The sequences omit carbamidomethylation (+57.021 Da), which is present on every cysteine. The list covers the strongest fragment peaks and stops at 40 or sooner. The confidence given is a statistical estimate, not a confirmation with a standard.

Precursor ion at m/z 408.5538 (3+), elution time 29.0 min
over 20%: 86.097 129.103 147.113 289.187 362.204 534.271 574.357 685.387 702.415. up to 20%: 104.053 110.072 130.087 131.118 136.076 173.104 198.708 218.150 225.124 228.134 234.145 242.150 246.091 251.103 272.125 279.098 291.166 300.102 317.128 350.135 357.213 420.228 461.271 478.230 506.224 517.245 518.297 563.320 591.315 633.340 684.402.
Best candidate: IKDYAVNMAAK [99%]
Calculated monoisotopic mass: 1222.6380 Da
Mass error: +1.3 ppm
Intensity explained: 58%
Cleavages seen: 7 of 10
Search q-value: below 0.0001
Protein: Protein translocase subunit SecD (secD, A0A0B7H0V4)
Order taken from the database: I1-D3, Y4-A5
Identified fragments: 86.10: imm L/I | 104.05: imm M | 129.10: y1-H2O | 130.09: y1-NH3 | 136.08: imm Y | 147.11: y1 | 218.15: y2 | 246.09: NM internal | 251.10: DY-CO internal | 279.10: DY internal | 289.19: y3 | 317.13: NMA internal | 350.14: DYA internal | 357.21: b3 | 420.23: y4 | 478.23: KDYA internal | 517.25: y5-NH3 | 534.27: y5 | 563.32: a5 | 591.32: b5 | 633.34: y6

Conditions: Digestion enzyme: trypsin. Recorded on Q Exactive.